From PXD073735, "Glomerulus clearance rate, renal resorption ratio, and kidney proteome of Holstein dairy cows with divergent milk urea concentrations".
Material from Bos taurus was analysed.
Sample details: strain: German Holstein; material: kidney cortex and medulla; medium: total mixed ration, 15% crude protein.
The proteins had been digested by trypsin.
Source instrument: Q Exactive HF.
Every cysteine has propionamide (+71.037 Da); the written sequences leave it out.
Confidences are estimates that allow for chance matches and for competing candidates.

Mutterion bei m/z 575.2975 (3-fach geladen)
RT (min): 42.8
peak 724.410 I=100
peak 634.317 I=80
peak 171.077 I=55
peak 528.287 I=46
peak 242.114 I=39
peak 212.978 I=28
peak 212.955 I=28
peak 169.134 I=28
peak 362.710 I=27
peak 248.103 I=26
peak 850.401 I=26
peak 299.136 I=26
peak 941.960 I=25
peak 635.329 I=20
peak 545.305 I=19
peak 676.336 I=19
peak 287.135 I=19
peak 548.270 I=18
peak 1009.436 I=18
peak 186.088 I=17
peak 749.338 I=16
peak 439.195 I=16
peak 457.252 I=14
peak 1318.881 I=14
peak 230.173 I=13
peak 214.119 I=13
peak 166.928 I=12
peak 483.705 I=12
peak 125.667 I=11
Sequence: [Acetyl]-AGAGSAAVSGAGTPVAGPAGR (prob. 0.90)
PTMs: acetylation on the N-terminus | Calculated monoisotopic mass: 1722.8649 Da | Error: +3.3 ppm | Protein: Biogenesis of lysosome-related organelles complex 1 subunit 7 (SNAPIN, F6PVQ3) | Position in protein: 2-22 | Species: Bos taurus | Observed mass: 1722.871 Da | Order taken from the database: A1-G2, S5-T13, P14-V15, G17-R21
Peak annotations: b2 171.08 | int(GAG) 186.09 | a3 214.12 | b3 242.11 | int(AGSA) 287.14 | b4 299.14 | y8++ 362.71 | b6-H2O 439.20 | y5 457.25 | y6 528.29 | y8 724.41